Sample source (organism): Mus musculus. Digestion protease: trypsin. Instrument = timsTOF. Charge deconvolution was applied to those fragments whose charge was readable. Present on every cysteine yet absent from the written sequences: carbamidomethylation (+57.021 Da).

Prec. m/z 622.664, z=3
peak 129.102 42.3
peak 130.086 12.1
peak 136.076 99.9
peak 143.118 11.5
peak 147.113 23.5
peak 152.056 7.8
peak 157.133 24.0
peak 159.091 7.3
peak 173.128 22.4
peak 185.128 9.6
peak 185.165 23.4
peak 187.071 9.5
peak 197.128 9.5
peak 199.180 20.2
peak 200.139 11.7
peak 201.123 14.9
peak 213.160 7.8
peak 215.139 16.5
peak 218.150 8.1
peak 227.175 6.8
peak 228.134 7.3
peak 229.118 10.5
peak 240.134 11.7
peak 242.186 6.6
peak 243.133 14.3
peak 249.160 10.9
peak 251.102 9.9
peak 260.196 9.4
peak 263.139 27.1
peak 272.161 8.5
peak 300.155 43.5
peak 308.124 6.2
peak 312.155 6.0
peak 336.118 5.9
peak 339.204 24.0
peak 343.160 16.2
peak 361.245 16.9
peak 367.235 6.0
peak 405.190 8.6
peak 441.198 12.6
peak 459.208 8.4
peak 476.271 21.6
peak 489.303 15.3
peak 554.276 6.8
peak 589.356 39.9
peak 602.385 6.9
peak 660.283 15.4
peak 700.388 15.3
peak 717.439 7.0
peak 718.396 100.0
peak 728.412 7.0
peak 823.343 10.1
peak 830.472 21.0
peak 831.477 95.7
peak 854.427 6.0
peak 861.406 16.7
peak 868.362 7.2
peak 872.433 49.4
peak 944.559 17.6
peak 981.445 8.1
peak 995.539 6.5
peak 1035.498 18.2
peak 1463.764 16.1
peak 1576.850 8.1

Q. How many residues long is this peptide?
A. The peptide has 16 residues.

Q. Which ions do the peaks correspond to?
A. 147.113 -> y1+ +K, 260.196 -> y2+ +I, 361.245 -> y3+ +T, 476.271 -> y4+ +D, 589.356 -> y5+ +L, 718.396 -> y6+ +E, 831.477 -> y7+ +L, 213.160 -> b2+ +VL, 872.433 -> b8+, 1035.498 -> b9+ +Y, 129.102 -> y1-H2O+, 130.086 -> y1-NH3+, 242.186 -> y2-H2O+, 700.388 -> y6-H2O+, 854.427 -> b8-H2O+, 185.165 -> a2+, 197.128 -> TI-H2O internal, 201.123 -> LD-CO internal, 215.139 -> TI internal, 229.118 -> LD internal, 243.133 -> LE internal, 459.208 -> ELDT internal, 136.076 -> Y immonium

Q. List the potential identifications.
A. VLKEEASDYLELDTIK
Confidence: 99%

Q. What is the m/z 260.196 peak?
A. The signal at m/z 260.196 corresponds to y2+, namely the last 2 residues (IK), charge 1+.

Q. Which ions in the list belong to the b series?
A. b2, b8 and b9.